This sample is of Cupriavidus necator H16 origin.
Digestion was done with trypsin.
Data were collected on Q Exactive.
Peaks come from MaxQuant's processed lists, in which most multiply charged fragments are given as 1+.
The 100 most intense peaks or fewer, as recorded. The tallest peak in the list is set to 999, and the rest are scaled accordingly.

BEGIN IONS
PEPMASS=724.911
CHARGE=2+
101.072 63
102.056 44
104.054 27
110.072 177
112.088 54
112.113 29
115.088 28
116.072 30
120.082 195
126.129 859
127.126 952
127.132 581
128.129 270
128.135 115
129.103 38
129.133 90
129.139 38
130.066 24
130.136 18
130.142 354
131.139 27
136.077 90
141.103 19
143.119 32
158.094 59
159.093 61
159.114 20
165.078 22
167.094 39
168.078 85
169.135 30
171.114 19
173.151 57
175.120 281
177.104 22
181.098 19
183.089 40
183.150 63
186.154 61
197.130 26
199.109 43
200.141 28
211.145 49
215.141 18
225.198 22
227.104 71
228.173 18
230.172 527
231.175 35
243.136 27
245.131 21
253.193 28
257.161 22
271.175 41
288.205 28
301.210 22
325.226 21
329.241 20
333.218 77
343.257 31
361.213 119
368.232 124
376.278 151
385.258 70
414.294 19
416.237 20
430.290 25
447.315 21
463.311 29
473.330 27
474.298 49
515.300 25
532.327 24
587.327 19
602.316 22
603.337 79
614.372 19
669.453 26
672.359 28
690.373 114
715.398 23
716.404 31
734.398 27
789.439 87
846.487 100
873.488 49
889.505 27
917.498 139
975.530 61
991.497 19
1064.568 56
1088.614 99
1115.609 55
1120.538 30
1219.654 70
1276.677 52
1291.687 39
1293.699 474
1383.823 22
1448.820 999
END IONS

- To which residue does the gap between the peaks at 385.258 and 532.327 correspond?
  Delta = 147.069; match: phenylalanine (F) (residue mass 147.068).

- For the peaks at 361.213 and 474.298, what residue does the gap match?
  Subtraction gives 113.085, which matches the residue mass of leucine or isoleucine (L/I) (113.084).

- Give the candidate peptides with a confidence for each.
  (tmt)-MLESVQFPLR (confidence 0.99)

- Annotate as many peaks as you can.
  - 101.072: imm(Q)
- 102.056: imm(E)
- 104.054: imm(M)
- 112.088: imm(R-NH3)
- 120.082: imm(F)
- 126.129: tag reporter
- 127.126: tag reporter
- 127.132: tag reporter
- 128.129: tag reporter
- 128.135: tag reporter
- 129.133: tag reporter
- 129.139: tag reporter
- 130.136: tag reporter
- 130.142: tag reporter
- 131.139: tag reporter
- 158.094: y1-NH3
- 175.120: y1
- 230.172: whole tag
- 231.175: whole tag M+1
- 271.175: y2-NH3
- 288.205: y2
- 333.218: a1
- 361.213: b1
- 368.232: y3-NH3
- 385.258: y3
- 474.298: b2
- 515.300: y4-NH3
- 532.327: y4
- 603.337: b3
- 672.359: b4-H2O
- 690.373: b4
- 716.404: precursor-NH3++
- 789.439: b5
- 846.487: y7
- 889.505: a6
- 917.498: b6
- 975.530: y8
- 1064.568: b7
- 1088.614: y9
- 1448.820: precursor

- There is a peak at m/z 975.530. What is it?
  Identity of m/z 975.530: y8 - the last 8 residues (ESVQFPLR), charge 1+.

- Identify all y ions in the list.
  y1, y2, y3, y4, y7, y8 and y9.

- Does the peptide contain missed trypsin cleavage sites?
  Missed sites: 0.